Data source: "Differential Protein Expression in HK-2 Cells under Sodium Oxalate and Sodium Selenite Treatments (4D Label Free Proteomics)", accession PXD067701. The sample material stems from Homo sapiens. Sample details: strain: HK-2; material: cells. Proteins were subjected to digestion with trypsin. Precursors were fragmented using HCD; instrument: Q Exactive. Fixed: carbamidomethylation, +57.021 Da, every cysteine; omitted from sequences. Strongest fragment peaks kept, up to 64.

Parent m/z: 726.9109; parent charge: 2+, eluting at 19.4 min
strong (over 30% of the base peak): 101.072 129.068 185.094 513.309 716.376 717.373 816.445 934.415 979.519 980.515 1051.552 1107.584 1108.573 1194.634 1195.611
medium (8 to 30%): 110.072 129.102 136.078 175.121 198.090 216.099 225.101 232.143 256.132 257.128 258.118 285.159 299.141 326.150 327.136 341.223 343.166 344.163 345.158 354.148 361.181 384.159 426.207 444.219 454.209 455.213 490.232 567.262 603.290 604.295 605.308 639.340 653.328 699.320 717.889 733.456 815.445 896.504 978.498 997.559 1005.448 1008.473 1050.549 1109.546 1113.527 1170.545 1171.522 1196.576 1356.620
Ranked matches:
1. INDLTYHVRPPK, probability 65%
2. something unlisted, probability 35%
Peak annotations: 136.078 [imm Y], 343.166 [b3], 129.102 [y1-H2O], 733.456 [y6], 110.072 [imm H], 341.223 [y3]